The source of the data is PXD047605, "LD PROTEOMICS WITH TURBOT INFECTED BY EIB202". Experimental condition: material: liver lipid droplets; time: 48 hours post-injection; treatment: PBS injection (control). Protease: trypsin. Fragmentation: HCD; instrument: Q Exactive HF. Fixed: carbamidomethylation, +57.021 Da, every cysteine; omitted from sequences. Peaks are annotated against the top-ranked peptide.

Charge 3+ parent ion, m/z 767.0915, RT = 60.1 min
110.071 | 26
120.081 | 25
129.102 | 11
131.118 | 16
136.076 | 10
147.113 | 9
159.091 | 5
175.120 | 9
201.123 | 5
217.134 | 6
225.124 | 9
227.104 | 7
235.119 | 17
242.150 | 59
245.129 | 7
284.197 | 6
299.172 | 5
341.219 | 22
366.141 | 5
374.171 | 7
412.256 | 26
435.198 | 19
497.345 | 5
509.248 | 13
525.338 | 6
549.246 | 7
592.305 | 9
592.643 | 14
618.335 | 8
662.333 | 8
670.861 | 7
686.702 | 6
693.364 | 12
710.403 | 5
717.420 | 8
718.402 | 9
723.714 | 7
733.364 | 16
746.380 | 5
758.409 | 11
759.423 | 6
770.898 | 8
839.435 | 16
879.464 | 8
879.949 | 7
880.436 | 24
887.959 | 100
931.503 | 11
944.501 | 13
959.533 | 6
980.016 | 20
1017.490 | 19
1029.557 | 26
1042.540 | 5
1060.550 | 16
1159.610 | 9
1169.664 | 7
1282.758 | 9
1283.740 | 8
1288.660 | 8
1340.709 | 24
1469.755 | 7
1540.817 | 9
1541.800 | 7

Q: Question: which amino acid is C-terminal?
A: Lysine, i.e. K.

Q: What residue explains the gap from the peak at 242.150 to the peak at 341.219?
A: Taking the difference yields 99.069, in agreement with valine (V), residue mass 99.068.

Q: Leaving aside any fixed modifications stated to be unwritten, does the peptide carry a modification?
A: No, none to report.

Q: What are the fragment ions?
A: 110.07 (immonium H), 120.08 (immonium F), 129.10 (y1-H2O), 147.11 (y1), 201.12 (y2-NH3), 225.12 (b2-NH3), 227.10 (int(EP)), 235.12 (int(PH)), 242.15 (b2), 284.20 (int(VAL)), 299.17 (int(QVA)), 341.22 (b3), 412.26 (b4), 435.20 (y4), 497.35 (a5), 509.25 (y9++), 525.34 (b5), 549.25 (y5), 662.33 (y6), 670.86 (y12++), 686.70 (y19+++), 710.40 (b13++), 733.36 (y7), 770.90 (y14++), 839.44 (y15++), 880.44 (y8), 887.96 (y16++), 944.50 (y17++), 959.53 (b9), 980.02 (y18++), 1017.49 (y9), 1029.56 (y19++), 1169.66 (b11), 1282.76 (b12), 1340.71 (y12), 1469.76 (y13), 1540.82 (y14)

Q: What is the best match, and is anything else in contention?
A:
#1 LQVALPHAEPLIHFALNCGAK, 90%
Likely also present: FPEVEDVVMVNVR (2+), giving 175.12 (y1), 245.13 (b2), 374.17 (b3), 618.34 (y5), 931.50 (y8), 1060.55 (y9), 1159.61 (y10), 1288.66 (y11)